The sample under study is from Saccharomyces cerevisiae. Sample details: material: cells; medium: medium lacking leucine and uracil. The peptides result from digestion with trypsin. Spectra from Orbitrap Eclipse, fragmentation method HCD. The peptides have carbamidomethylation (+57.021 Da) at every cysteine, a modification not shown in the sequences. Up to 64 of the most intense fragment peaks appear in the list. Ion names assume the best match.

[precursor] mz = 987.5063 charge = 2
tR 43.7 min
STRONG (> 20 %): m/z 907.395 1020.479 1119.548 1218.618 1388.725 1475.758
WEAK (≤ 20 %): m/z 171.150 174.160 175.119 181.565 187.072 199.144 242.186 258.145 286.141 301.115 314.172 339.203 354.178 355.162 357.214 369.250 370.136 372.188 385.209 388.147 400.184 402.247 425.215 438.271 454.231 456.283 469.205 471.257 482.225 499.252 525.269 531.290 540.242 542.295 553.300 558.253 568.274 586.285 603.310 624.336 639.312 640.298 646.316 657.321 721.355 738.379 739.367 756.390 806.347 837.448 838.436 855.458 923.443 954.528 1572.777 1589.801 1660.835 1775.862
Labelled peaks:
| m/z | ion |
|---|---|
| 171.150 | a(2) |
| 175.119 | y(1) |
| 187.072 | internal DA |
| 199.144 | b(2) |
| 258.145 | internal SK[Acetyl] |
| 286.141 | internal VDA |
| 301.115 | internal DAN |
| 314.172 | b(3) |
| 354.178 | internal NSK[Acetyl]-H2O |
| 357.214 | a(4) |
| 369.250 | internal K[Acetyl]VV |
| 372.188 | internal NSK[Acetyl] |
| 385.209 | b(4) |
| 388.147 | internal DANS |
| 400.184 | internal VDAN |
| 402.247 | y(3) |
| 456.283 | internal SK[Acetyl]VV |
| 471.257 | a(5) |
| 482.225 | b(5)-NH3 |
| 499.252 | b(5) |
| 531.290 | y(4) |
| 568.274 | b(6)-H2O |
| 586.285 | b(6) |
| 646.316 | y(5) |
| 738.379 | y(12)(2+) |
| 739.367 | b(7)-NH3 |
| 756.390 | b(7) |
| 806.347 | y(6) |
| 837.448 | b(8)-H2O |
| 838.436 | b(8)-NH3 |
| 855.458 | b(8) |
| 907.395 | y(7) |
| 954.528 | b(9) |
| 1020.479 | y(8) |
| 1119.548 | y(9) |
| 1218.618 | y(10) |
| 1388.725 | y(11) |
| 1475.758 | y(12) |
| 1589.801 | y(13) |
| 1660.835 | y(14) |
| 1775.862 | y(15) |
Candidate: VVDANSK[Acetyl]VVITCDEGK[Acetyl]R
Chance of being right: 90%
PTMs: acetylation on K7 and acetylation on K16
Calculated mass: 1972.9888 Da
Precursor error: +4.7 ppm
Intensity explained: 86%
Bond coverage: 14 of 16
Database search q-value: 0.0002
Taxon: Saccharomyces cerevisiae
Neutral mass: 1972.998 Da
Residues the ladder does not order: G15-K16